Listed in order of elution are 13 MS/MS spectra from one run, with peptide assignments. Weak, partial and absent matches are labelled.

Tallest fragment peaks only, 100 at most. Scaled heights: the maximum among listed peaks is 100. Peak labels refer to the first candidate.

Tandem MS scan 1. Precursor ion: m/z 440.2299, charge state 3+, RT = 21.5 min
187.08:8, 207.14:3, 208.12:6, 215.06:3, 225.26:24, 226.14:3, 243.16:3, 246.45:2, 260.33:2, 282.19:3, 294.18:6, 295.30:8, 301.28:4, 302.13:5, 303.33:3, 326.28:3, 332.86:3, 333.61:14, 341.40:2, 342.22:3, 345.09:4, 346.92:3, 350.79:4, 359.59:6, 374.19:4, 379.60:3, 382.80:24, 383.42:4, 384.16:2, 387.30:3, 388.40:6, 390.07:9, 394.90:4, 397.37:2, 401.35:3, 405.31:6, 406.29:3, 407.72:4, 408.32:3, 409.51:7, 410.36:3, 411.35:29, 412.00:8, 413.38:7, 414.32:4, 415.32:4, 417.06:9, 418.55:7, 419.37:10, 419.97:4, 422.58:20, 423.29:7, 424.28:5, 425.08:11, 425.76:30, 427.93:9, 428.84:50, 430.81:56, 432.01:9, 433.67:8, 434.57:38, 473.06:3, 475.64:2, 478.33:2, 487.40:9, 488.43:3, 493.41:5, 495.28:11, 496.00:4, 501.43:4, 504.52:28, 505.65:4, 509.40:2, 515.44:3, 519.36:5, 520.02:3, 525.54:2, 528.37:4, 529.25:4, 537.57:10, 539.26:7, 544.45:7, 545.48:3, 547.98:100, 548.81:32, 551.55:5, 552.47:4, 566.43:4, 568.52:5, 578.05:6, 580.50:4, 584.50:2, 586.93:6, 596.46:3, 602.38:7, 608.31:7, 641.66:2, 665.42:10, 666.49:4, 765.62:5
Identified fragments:
- b2, 225.26
- y10 3+, 411.35
- b7 2+, 417.06
- parent-H2O 3+, 434.57
- y4, 487.40
- y4 M+1, 488.43
- y8-H2O 2+, 495.28
- y8 2+, 504.52
- b9 2+, 537.57
- y9 2+, 547.98
- y5, 602.38
Best hit: SHSGK[Carbamidomethyl]YDLQVK [fair]
Precursor neutral mass: 1317.668 Da

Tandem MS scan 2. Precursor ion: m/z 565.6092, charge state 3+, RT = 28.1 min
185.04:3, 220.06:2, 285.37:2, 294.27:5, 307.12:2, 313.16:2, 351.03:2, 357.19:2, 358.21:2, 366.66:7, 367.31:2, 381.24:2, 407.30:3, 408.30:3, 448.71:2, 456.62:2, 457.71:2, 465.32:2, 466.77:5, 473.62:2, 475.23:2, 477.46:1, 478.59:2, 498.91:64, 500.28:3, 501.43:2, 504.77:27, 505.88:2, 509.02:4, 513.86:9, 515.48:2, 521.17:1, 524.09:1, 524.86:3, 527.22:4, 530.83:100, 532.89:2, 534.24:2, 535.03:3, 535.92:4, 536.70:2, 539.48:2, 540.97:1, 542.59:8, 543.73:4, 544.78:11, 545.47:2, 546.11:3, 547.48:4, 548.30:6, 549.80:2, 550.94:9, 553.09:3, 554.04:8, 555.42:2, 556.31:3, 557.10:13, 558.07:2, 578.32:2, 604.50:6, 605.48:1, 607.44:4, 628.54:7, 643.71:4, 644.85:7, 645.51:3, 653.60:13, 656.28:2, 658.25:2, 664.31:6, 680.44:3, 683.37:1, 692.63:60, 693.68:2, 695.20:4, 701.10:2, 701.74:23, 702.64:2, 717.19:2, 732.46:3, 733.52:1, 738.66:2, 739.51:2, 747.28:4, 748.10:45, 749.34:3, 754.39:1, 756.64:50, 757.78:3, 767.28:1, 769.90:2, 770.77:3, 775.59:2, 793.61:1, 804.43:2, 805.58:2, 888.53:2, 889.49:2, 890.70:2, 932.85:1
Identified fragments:
- b2, 294.27
- y2, 307.12
- b3, 407.30
- y14 3+, 513.86
- b10 2+, 530.83
- y10 2+, 544.78
- b11-H2O 2+, 557.10
- b5, 607.44
- y12 2+, 644.85
- y13 2+, 701.74
- y6, 732.46
- y6 M+1, 733.52
Best hit: [Carbamidomethyl]-VHLAEPSGDPAKEC[Carbamidomethyl]K [fair]; VH[Carbamidomethyl]LAEPSGDPAKEC[Carbamidomethyl]K [speculative]
Precursor neutral mass: 1693.806 Da

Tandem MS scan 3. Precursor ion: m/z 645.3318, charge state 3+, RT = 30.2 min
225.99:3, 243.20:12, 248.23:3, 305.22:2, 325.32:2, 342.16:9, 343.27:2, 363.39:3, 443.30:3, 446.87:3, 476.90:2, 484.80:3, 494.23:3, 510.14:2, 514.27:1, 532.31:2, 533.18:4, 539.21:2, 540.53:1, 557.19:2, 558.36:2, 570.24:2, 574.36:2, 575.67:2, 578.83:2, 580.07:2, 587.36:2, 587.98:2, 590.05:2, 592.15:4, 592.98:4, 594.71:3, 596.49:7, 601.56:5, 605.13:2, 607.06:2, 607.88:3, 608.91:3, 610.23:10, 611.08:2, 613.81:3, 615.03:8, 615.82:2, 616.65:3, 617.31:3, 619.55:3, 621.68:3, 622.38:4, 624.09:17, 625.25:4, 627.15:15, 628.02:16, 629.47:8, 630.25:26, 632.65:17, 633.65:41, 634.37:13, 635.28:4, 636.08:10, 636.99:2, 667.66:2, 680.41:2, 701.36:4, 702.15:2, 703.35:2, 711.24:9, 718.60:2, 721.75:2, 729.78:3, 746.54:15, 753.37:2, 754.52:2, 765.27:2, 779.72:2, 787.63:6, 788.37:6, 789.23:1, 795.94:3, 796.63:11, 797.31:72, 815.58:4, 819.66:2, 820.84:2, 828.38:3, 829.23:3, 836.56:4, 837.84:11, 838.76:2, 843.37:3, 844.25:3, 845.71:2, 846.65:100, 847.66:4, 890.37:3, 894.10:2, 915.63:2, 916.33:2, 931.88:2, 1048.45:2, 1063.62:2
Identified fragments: none made
Best hit: no reliable match
Precursor neutral mass: 1932.974 Da

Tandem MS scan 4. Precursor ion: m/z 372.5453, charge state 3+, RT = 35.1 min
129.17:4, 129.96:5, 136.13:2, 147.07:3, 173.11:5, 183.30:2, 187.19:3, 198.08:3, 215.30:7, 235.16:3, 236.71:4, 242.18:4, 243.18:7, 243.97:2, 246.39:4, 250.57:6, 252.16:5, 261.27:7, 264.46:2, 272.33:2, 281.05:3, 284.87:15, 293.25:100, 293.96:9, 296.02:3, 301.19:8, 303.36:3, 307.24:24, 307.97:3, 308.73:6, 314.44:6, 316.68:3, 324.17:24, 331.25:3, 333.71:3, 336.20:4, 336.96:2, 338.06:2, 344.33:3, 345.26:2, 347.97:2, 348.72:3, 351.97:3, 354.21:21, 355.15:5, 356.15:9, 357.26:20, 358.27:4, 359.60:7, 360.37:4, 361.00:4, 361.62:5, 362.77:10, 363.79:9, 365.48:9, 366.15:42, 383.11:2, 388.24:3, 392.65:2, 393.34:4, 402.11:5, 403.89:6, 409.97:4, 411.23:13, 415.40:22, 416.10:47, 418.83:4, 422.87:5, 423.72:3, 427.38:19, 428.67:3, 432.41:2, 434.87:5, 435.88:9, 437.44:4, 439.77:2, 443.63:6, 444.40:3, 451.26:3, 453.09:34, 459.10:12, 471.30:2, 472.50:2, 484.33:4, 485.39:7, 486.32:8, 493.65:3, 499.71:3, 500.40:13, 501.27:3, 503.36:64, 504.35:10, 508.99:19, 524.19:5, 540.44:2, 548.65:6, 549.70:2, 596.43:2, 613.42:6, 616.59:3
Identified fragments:
- y1, 147.07
- b4 2+, 307.24
- y3-H2O, 357.26
- y3-H2O M+1, 358.27
- b6 2+, 435.88
- b3, 500.40
- b3 M+1, 501.27
- y4, 503.36
- y4 M+1, 504.35
- b4, 613.42
Best hit: K[Carbamidomethyl]QWLQEVK [speculative]; [Carbamidomethyl]-KQWLQEVK [speculative]
Precursor neutral mass: 1114.614 Da

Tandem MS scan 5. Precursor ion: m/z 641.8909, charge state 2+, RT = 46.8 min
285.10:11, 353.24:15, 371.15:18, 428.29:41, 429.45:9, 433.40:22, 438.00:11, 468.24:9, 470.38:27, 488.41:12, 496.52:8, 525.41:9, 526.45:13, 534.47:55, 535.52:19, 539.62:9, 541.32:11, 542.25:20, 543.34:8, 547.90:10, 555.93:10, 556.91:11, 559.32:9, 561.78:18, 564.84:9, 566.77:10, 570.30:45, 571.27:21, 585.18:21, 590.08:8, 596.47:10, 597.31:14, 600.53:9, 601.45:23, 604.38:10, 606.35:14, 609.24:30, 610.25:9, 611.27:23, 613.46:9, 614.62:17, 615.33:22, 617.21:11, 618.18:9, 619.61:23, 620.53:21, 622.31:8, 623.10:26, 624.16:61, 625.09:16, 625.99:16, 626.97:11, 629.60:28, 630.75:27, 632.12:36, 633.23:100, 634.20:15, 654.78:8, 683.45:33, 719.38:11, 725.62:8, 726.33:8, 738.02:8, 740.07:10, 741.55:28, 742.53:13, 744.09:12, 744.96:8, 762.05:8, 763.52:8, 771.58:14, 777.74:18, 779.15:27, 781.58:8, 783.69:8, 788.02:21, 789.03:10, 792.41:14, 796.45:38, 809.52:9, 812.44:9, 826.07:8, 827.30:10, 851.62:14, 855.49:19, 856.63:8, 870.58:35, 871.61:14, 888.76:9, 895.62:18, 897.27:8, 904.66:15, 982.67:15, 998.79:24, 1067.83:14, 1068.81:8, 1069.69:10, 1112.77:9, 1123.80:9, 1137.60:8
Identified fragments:
- y4, 428.29
- y4 M+1, 429.45
- b4-NH3, 525.41
- y5, 541.32
- b4, 542.25
- b4 M+1, 543.34
- y10 2+, 556.91
- parent-H2O 2+, 633.23
- y7, 741.55
- b7, 855.49
- b7 M+1, 856.63
- y8, 870.58
- y8 M+1, 871.61
- y9, 998.79
- y10, 1112.77
Best hit: [Carbamidomethyl]-INKESLLPIAK [good]
Calculated monoisotopic mass: 1281.7656 Da | Precursor error: +1.3 ppm | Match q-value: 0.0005 | Precursor neutral mass: 1281.767 Da | Residues the ladder does not order: S5-L6, P8-K11

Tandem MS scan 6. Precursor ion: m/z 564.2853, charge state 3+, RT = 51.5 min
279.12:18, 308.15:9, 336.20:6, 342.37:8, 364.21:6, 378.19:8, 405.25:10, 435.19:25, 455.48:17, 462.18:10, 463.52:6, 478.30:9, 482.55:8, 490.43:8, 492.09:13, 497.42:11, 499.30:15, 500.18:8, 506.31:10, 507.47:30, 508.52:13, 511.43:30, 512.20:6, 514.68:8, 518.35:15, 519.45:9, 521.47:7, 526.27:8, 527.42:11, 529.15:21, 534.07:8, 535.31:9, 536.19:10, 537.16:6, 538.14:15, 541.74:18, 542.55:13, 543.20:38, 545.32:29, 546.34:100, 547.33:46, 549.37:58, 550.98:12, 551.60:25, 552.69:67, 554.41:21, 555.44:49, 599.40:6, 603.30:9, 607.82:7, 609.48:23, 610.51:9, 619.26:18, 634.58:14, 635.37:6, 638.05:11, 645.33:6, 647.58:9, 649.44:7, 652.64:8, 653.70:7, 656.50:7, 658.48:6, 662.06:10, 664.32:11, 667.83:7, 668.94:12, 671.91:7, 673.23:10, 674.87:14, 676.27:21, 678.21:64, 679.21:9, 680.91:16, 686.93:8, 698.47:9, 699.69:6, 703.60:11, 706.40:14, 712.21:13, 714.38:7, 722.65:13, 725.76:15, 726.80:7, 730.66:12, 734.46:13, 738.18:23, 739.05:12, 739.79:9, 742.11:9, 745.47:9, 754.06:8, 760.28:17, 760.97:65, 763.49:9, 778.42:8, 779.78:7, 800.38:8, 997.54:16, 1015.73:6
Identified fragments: none made
Best hit: none found
Precursor neutral mass: 1689.834 Da

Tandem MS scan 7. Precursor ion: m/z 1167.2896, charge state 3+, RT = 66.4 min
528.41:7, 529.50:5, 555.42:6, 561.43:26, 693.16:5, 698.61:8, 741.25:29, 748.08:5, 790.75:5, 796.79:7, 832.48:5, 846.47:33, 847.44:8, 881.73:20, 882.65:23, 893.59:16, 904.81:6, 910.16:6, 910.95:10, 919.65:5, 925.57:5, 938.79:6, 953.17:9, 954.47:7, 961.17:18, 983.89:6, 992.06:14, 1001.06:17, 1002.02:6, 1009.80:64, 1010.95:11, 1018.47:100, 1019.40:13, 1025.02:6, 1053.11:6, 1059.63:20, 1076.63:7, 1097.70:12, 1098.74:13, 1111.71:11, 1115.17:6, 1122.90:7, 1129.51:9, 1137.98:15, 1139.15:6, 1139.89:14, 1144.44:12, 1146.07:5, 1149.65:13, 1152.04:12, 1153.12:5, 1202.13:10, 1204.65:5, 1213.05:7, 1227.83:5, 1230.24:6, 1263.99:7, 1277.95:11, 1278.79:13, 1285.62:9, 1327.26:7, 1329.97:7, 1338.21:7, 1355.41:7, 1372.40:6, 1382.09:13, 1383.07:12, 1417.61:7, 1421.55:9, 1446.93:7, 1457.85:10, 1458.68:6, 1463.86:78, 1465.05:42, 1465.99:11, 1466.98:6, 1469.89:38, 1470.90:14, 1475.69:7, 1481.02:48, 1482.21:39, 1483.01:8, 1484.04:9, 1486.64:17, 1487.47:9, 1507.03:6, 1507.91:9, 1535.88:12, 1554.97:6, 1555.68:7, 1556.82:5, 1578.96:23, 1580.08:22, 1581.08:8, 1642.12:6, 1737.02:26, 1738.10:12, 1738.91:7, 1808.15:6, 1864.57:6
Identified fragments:
- y6, 698.61
- b14 2+, 846.47
- b18 2+, 1059.63
- b9, 1097.70
- y21 2+, 1202.13
- y24 2+, 1382.09
- a12, 1469.89
Best hit: IIYFVTMTKPRFPPLISINENDPDLMN[Ammonia-loss]PIK [tentative]
Precursor neutral mass: 3498.847 Da

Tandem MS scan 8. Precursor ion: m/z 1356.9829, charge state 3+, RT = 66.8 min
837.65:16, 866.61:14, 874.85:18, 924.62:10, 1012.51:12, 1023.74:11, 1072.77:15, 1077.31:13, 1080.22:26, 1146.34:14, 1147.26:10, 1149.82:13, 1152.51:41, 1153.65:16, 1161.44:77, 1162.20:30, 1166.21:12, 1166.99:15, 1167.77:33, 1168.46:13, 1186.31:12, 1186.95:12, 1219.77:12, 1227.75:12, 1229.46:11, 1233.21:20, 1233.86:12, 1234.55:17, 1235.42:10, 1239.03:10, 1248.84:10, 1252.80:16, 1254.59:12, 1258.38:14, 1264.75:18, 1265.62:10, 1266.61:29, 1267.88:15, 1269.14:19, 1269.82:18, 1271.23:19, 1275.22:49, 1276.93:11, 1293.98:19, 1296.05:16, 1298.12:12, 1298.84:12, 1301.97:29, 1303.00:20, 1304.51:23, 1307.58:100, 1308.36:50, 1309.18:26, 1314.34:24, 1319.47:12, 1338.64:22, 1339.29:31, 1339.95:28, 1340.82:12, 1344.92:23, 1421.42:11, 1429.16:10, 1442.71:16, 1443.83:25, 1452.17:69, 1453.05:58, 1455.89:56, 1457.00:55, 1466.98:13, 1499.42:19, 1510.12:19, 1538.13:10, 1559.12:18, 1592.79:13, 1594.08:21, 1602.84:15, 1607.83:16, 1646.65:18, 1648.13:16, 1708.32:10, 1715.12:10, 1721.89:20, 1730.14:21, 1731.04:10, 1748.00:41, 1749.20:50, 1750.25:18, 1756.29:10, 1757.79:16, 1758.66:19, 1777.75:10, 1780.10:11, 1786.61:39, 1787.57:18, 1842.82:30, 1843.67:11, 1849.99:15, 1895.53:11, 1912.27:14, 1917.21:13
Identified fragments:
- y7, 837.65
- y8, 924.62
- y18 2+, 1012.51
- b17 2+, 1023.74
- y19 2+, 1077.31
- b18 2+, 1080.22
- y30 3+ or b19-H2O 2+, 1152.51
- b19 2+, 1161.44
- b21 2+, 1266.61
- y22 2+, 1307.58
- y12, 1338.64
- b25 2+, 1452.17
- y29 2+, 1646.65
- b30 2+, 1721.89
- y16, 1748.00
- y16 M+1, 1749.20
- y31 2+, 1756.29
- b31 2+, 1786.61
- b32 2+, 1842.82
Best hit: AK[Carbamyl]EWGYASHNGPDHWHELYPIAKGDNQSPIELHTK [speculative]; [Carbamyl]-AKEWGYASHNGPDHWHELYPIAKGDNQSPIELHTK [speculative]
Precursor neutral mass: 4067.927 Da

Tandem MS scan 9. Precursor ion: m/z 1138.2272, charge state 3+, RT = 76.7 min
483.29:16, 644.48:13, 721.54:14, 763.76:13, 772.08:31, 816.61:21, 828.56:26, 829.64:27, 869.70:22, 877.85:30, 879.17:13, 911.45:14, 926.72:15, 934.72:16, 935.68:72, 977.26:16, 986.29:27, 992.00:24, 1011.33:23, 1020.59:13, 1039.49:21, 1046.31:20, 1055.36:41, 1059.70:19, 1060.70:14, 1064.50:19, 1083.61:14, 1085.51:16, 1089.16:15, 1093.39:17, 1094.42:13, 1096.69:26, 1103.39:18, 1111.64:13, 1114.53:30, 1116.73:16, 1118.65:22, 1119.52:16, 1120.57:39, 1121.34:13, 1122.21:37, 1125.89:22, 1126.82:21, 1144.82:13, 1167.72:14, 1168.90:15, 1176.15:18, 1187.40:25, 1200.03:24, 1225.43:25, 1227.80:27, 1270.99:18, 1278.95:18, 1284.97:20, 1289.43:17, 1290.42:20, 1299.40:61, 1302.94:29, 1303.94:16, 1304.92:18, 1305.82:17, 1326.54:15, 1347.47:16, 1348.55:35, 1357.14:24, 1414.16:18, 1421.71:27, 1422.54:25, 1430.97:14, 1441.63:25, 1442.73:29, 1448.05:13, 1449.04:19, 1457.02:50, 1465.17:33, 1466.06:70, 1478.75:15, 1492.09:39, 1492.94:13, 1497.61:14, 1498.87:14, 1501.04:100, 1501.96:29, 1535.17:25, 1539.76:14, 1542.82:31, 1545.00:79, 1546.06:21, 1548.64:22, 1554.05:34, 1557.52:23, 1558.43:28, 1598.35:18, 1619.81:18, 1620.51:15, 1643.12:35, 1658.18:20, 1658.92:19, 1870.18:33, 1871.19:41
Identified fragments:
- y5, 644.48
- b13 2+, 721.54
- b14 2+, 772.08
- b8, 816.61
- y7, 828.56
- y16 2+, 829.64
- b16 2+, 877.85
- b17 2+, 934.72
- y18 2+, 935.68
- y19 2+, 986.29
- b10, 1059.70
- b10 M+1, 1060.70
- b22-H2O 2+, 1125.89
- y10, 1144.82
- y11-H2O, 1227.80
- y12, 1302.94
- y12 M+1, 1303.94
- b12, 1304.92
- b12 M+1, 1305.82
- y26 2+, 1421.71
- y13, 1430.97
- b13, 1441.63
- b28 2+, 1449.04
- y27 2+, 1465.17
- y28 2+, 1501.04
- b14, 1542.82
- y15, 1545.00
- y15 M+1, 1546.06
- b30-H2O 2+, 1554.05
- y29 2+, 1557.52
- y16, 1658.18
- y18, 1870.18
- y18 M+1, 1871.19
Best hit: KAVLASMDNENMHTPDIGGQGTTSQAIQDIIR isolated at M+1 [fair]; KAVLASMDNENMHTPDIGGQ[Deamidated]GTTSQAIQDIIR [speculative]
Precursor neutral mass: 3411.660 Da (M+1 peak)

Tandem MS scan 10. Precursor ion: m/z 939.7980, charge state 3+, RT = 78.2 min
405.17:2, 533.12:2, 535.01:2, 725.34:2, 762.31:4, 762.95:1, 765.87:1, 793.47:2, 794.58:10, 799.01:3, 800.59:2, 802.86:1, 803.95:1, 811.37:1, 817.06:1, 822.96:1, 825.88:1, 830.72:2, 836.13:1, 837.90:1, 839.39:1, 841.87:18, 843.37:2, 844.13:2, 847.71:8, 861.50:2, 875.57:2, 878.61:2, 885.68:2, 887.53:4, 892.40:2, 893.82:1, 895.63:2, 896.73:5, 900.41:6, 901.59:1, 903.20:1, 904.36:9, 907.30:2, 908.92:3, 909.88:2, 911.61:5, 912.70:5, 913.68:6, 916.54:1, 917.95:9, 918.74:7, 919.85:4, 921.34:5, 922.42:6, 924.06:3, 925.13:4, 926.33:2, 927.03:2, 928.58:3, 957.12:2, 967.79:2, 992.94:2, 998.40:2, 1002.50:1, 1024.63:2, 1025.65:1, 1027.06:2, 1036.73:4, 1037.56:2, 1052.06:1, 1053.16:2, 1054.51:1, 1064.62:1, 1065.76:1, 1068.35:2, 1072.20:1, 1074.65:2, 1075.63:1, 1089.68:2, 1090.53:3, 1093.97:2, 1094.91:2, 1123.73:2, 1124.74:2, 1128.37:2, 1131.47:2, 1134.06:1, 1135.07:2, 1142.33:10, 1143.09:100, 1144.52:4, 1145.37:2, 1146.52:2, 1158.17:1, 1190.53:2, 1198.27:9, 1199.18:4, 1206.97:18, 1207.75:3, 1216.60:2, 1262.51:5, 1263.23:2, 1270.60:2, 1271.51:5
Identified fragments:
- y14 2+, 794.58
- y22-H2O 3+, 841.87
- y16 2+, 900.41
- y17 2+, 957.12
- y20 2+, 1143.09
- y21-H2O 2+, 1198.27
- y21 2+, 1206.97
- b11-NH3, 1270.60
Best hit: YLQQPDC[Carbamidomethyl]LLVGTNMDNRLPLEN[Deamidated]GR [fair]; YLQQPDC[Carbamidomethyl]LLVGTN[Deamidated]MDNRLPLENGR [speculative]; YLQQPDC[Carbamidomethyl]LLVGTNMDN[Deamidated]RLPLENGR [speculative]
Precursor neutral mass: 2816.372 Da

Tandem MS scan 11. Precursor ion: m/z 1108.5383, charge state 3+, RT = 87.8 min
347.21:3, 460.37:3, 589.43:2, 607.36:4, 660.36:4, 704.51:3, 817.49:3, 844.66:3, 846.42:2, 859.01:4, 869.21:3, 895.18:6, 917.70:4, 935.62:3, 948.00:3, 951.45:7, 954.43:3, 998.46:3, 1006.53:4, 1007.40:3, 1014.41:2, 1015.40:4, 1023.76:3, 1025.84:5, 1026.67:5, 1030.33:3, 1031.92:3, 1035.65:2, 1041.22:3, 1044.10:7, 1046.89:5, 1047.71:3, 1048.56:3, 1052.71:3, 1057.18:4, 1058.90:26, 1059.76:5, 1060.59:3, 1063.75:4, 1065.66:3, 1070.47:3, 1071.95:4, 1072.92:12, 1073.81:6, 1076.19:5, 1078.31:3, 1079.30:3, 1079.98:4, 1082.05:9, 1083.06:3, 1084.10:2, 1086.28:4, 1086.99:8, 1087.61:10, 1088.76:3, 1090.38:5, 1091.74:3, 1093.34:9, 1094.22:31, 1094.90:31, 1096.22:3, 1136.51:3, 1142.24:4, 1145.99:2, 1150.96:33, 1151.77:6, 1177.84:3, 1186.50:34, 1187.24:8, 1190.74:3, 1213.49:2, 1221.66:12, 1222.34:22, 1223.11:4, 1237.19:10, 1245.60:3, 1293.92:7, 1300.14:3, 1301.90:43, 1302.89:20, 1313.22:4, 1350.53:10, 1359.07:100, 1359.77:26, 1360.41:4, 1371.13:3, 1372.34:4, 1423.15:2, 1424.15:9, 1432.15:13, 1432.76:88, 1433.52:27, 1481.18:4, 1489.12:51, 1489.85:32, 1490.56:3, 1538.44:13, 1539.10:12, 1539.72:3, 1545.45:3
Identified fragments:
- b3, 347.21
- b4, 460.37
- b5, 607.36
- y8, 817.49
- y18 2+, 951.45
- y20 2+, 1058.90
- b20-H2O 2+, 1072.92
- b20 2+, 1082.05
- y21 2+, 1094.90
- b10, 1136.51
- y22 2+, 1150.96
- y23 2+, 1186.50
- y24 2+, 1222.34
- y25 2+, 1301.90
- y26-H2O 2+ or y26-NH3 2+, 1350.53
- y26 2+, 1359.07
- y27-NH3 2+ or y27-H2O 2+, 1424.15
- y27 2+, 1432.76
- y28 2+, 1489.12
- y29 2+, 1539.10
Best hit: SC[Carbamidomethyl]VLFNC[Carbamidomethyl]AALASQIAAEQN[Deamidated]LDNDEGLKTAAK [tentative]; SC[Carbamidomethyl]VLFNC[Carbamidomethyl]AALASQIAAEQNLDN[Deamidated]DEGLKTAAK [speculative]; SC[Carbamidomethyl]VLFNC[Carbamidomethyl]AALASQIAAEQ[Deamidated]NLDNDEGLKTAAK [speculative]; SC[Carbamidomethyl]VLFNC[Carbamidomethyl]AALASQ[Deamidated]IAAEQNLDNDEGLKTAAK [speculative]
Precursor neutral mass: 3322.593 Da

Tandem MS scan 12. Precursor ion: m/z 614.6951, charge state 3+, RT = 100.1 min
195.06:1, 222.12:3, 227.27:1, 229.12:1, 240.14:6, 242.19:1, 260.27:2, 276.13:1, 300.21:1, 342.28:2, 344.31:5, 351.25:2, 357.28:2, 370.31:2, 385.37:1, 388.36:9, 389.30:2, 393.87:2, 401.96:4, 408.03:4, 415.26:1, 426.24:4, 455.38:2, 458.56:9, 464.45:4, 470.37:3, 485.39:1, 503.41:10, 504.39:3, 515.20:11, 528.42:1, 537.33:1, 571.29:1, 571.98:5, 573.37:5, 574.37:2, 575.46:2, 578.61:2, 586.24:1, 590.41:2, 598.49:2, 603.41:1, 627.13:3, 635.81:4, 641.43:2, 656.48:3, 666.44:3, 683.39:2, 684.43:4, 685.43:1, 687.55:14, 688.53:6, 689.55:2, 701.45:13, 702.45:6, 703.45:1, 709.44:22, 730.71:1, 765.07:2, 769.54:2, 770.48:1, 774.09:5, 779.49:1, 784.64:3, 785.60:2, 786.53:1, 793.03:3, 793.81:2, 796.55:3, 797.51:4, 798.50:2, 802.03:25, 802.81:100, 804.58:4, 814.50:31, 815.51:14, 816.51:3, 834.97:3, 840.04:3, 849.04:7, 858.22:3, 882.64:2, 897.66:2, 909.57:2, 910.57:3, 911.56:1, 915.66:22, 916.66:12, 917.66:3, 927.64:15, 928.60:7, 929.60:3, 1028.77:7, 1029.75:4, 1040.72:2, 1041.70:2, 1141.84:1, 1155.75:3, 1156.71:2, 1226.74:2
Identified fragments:
- y2, 260.27
- y7 2+, 401.96
- y8 2+, 458.56
- b8 2+, 464.45
- y9 2+, 515.20
- y14 2+, 793.03
- b7-H2O, 796.55
- b7-NH3, 797.51
- b7-NH3 M+1, 798.50
- y7, 802.81
- b7, 814.50
- b7 M+1, 815.51
- b8-NH3, 910.57
- b8-NH3 M+1, 911.56
- y8, 915.66
- y8 M+1, 916.66
- b8, 927.64
- b8 M+1, 928.60
- y9, 1028.77
- y9 M+1, 1029.75
- b9, 1040.72
- b9 M+1, 1041.70
Best hit: [Carbamidomethyl]-ISRGTIEILSDVQLIK [speculative]
Precursor neutral mass: 1841.063 Da

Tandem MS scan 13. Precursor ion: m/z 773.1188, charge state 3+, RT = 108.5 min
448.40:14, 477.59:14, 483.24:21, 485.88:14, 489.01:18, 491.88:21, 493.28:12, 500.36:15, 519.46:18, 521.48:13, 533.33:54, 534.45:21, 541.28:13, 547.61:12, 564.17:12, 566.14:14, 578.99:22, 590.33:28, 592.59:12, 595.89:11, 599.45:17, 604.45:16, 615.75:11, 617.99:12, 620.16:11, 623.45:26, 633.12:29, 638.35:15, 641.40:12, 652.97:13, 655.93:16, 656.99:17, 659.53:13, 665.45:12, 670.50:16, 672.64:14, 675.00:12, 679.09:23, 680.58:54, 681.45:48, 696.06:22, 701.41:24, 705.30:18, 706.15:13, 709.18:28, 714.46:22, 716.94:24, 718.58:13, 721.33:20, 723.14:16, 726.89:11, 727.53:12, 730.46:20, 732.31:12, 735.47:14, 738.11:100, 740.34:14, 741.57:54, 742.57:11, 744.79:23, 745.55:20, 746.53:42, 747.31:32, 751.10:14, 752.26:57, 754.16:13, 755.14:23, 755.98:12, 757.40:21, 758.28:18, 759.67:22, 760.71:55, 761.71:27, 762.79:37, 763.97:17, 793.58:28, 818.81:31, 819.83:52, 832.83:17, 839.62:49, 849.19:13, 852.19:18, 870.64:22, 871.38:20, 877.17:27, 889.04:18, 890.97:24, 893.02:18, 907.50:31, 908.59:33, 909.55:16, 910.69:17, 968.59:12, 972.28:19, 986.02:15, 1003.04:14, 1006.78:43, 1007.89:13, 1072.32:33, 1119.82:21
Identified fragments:
- y5, 533.33
- y5 M+1, 534.45
- b11 2+, 599.45
- y12 2+, 652.97
- y6, 680.58
- y7, 793.58
- b15 2+, 819.83
- y8, 908.59
- y8 M+1, 909.55
- b19 2+, 1006.78
- b20 2+, 1072.32
Best hit: LITSDKKVQAILVN[Deamidated]IFGGIMR [fair]; LITSDKKVQAILVNIFGGIMR isolated at M+1 [speculative]; LITSDKKVQ[Deamidated]AILVNIFGGIMR [speculative]
Precursor neutral mass: 2316.335 Da

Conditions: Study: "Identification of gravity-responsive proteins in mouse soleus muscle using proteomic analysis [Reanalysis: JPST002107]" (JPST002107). Sample species: Mus musculus. Proteomic study of mouse soleus muscle under altered gravity (spaceflight, hypergravity and hindlimb unloading) to find gravity-responsive proteins linked to muscle and bone loss. Muscles from male C57BL/6J mice were analysed against matched controls, and soluble and insoluble protein fractions appear to have been measured separately. Digest: trypsin. Recorded with CID fragmentation (instrument: LTQ Orbitrap Elite). MS2 resolution: low (0.5 m/z tolerance).